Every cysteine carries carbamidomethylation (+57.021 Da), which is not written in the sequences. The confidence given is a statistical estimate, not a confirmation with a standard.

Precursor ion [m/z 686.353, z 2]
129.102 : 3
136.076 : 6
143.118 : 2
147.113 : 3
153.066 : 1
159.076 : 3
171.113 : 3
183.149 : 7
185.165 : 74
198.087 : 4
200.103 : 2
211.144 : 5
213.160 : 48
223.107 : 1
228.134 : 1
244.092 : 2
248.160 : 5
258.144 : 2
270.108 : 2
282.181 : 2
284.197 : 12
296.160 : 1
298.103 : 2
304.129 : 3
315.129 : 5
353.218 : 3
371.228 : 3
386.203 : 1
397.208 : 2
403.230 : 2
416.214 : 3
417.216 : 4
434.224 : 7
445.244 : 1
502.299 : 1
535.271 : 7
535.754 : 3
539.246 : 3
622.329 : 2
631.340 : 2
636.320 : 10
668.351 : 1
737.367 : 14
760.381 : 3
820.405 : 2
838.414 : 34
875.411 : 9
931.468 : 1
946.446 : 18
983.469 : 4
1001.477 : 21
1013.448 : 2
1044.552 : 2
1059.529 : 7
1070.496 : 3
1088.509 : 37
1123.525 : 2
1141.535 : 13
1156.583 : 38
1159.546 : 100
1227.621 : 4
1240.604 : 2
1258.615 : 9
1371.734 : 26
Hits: {"IVASYTTTTGETK": "high"}
Mods: none; Chemical formula: C59H98N14O23; Theoretical neutral mass: 1370.6929 Da; Share of listed intensity explained: 72%; Precursor neutral mass: 1370.691 Da; Order taken from the database: G10-E11
Identified fragments:
129.102 : 3 <y1-H2O+>
136.076 : 6 <imm. Y>
143.118 : 2 <VA-CO internal>
147.113 : 3 <y1+>
153.066 : 1 <none>
159.076 : 3 <AS internal>
171.113 : 3 <VA internal>
183.149 : 7 <none>
185.165 : 74 <a2+>
198.087 : 4 <none>
200.103 : 2 <none>
211.144 : 5 <none>
213.160 : 48 <b2+>
223.107 : 1 <none>
228.134 : 1 <none>
244.092 : 2 <none>
248.160 : 5 <y2+>
258.144 : 2 <VAS internal>
270.108 : 2 <none>
282.181 : 2 <none>
284.197 : 12 <b3+>
296.160 : 1 <none>
298.103 : 2 <none>
304.129 : 3 <none>
315.129 : 5 <none>
353.218 : 3 <b4-H2O+>
371.228 : 3 <b4+>
386.203 : 1 <none>
397.208 : 2 <none>
403.230 : 2 <none>
416.214 : 3 <y4-H2O+>
417.216 : 4 <none>
434.224 : 7 <y4+>
445.244 : 1 <none>
502.299 : 1 <none>
535.271 : 7 <y5+>
535.754 : 3 <y10-H2O++>
539.246 : 3 <none>
622.329 : 2 <none>
631.340 : 2 <none>
636.320 : 10 <y6+>
668.351 : 1 <none>
737.367 : 14 <y7+>
760.381 : 3 <none>
820.405 : 2 <y8-H2O+>
838.414 : 34 <y8+>
875.411 : 9 <none>
931.468 : 1 <none>
946.446 : 18 <none>
983.469 : 4 <y9-H2O+>
1001.477 : 21 <y9+>
1013.448 : 2 <none>
1044.552 : 2 <none>
1059.529 : 7 <none>
1070.496 : 3 <y10-H2O+>
1088.509 : 37 <y10+>
1123.525 : 2 <none>
1141.535 : 13 <y11-H2O+>
1156.583 : 38 <none>
1159.546 : 100 <y11+>
1227.621 : 4 <none>
1240.604 : 2 <y12-H2O+>
1258.615 : 9 <y12+>
1371.734 : 26 <none>

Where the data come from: This sample is of Nicotiana benthamiana origin. Sample details: material: leaf nuclear fractions and isolated Cajal bodies; extract: fluorescence-activated sorted nuclei and particles, crosslink reversed; method: label-free, Orbitrap Exploris 480, top20 HCD; pooled peak list. The peptides result from digestion with trypsin. Where isotope peaks gave a fragment's charge, it was converted to its singly charged m/z.